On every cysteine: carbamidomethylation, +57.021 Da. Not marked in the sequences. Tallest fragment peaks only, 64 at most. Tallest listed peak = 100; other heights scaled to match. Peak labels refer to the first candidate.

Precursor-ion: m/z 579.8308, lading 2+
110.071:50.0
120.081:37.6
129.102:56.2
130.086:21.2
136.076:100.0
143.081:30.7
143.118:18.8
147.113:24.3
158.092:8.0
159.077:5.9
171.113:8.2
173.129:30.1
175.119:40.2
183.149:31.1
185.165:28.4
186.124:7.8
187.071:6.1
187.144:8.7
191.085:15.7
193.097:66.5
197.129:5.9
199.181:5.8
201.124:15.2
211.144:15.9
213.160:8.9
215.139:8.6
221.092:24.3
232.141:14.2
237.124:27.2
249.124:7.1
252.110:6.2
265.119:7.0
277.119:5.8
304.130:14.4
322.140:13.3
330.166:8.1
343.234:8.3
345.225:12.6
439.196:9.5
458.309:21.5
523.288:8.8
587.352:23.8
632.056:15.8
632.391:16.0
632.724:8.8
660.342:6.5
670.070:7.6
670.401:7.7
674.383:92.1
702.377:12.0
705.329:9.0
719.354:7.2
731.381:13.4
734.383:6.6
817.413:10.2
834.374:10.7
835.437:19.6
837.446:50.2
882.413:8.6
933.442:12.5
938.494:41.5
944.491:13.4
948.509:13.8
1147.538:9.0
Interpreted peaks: y1 +K (147.113), y3 +PV (343.234), y6 +NYN (734.383), y7 +T (835.437), y8 +L (948.509), y9(2+) +P (523.288), b2 +LP (211.144), b6 (702.377), y1-H2O (129.102), y1-NH3 (130.086), a2 (183.149), a6 (674.383), Y immonium (136.076)
Best candidate: LPLTNYNPVK
Confidence in the match: 0.99
Also possible: none
Modifications: none
Calculated monoisotopic mass: 1157.6445 Da
Intensity explained: 33%
Measured neutral mass: 1157.647 Da
Stretches of unproven order: N5-Y6, P8-V9

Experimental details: The digestion used trypsin. Fragmentation by HCD; spectra measured on Orbitrap Exploris 480.